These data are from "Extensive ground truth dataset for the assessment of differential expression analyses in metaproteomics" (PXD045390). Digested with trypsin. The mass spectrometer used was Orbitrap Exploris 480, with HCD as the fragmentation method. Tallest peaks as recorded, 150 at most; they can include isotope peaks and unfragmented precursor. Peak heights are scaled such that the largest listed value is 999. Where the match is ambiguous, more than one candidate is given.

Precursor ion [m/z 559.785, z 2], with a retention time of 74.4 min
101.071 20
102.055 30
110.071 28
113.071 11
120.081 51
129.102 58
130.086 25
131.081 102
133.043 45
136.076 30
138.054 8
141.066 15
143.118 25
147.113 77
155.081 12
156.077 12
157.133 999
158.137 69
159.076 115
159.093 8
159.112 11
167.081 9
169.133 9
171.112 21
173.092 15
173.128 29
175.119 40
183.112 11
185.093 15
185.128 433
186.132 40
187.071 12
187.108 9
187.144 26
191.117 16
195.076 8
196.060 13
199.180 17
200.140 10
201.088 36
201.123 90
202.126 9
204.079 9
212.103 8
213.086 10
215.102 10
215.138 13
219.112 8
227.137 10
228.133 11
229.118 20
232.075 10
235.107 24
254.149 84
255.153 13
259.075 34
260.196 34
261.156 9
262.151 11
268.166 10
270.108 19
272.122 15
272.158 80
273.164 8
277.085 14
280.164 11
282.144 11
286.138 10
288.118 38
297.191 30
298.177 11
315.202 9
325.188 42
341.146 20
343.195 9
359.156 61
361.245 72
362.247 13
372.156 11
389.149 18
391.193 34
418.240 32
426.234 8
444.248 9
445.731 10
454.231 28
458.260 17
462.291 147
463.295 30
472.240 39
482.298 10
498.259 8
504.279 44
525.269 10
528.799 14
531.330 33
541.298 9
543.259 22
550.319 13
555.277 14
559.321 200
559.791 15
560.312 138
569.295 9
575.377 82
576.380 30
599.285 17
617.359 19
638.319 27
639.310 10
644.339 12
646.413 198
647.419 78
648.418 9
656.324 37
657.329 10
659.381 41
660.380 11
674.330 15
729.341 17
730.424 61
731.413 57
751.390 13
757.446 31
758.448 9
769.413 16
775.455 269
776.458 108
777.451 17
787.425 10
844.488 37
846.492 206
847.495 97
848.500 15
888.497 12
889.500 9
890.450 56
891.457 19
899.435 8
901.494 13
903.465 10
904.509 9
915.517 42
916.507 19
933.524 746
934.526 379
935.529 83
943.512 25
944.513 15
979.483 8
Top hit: DLC(cam)AQLGVSR 90%
Modified residues: carbamidomethylation on C3
Molecular formula: C45H79N15O16S
Bonds covered: 7 of 9
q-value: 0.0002
Measured neutral mass: 1117.555 Da
Order not fixed by the main ion series: D1-L2, G7-V8
Assigned peaks: 101.07 immonium Q, 133.04 immonium C(cam), 175.12 y1, 201.12 a2, 202.13 a2 13C, 229.12 b2, 262.15 y2, 389.15 b3, 418.24 y4, 445.73 y8(2+), 531.33 y5, 659.38 y6, 660.38 y6 13C, 730.42 y7, 890.45 y8, 891.46 y8 13C
Further peaks fit a co-eluting peptide: ALSAEAITTLK [z=2] - 147.11 y1, 185.13 b2, 260.20 y2, 272.16 b3, 343.20 b4, 361.25 y3, 462.29 y4, 472.24 b5, 575.38 y5, 646.41 y6, 775.46 y7, 846.49 y8, 933.52 y9